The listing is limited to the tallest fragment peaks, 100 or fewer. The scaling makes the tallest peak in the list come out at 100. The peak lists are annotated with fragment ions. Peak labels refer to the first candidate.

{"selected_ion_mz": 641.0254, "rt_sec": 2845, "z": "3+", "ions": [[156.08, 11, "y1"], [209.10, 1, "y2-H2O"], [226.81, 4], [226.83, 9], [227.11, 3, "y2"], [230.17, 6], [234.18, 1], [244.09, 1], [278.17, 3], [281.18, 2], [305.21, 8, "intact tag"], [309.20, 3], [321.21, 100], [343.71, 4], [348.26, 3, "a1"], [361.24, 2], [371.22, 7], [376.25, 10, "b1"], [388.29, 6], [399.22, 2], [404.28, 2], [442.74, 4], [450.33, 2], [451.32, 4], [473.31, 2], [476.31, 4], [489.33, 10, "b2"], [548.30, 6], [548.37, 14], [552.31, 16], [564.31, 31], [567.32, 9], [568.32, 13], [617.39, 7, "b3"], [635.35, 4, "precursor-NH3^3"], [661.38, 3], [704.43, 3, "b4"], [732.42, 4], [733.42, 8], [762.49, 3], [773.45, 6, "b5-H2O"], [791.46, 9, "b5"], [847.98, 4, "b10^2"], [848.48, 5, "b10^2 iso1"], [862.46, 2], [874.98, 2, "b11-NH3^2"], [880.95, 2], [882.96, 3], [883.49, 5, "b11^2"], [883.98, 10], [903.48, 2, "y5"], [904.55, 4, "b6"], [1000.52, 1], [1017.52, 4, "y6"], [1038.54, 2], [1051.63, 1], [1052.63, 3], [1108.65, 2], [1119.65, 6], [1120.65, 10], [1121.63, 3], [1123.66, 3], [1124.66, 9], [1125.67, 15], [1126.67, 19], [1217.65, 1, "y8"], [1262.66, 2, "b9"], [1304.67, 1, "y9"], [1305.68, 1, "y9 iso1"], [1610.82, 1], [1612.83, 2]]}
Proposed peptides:
- (tmtpro)-ALQSSINEDK(tmtpro)AH	99%
Molecular formula: C70[13C]14H139N19[15N]4O27 | Share of listed intensity explained: 22% | Bonds covered: 10 of 11 | Precursor neutral mass: 1920.054 Da | Stretches of unproven order: E8-D9

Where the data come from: Peptides were produced with trypsin as the protease. The instrument used was Orbitrap Fusion Lumos.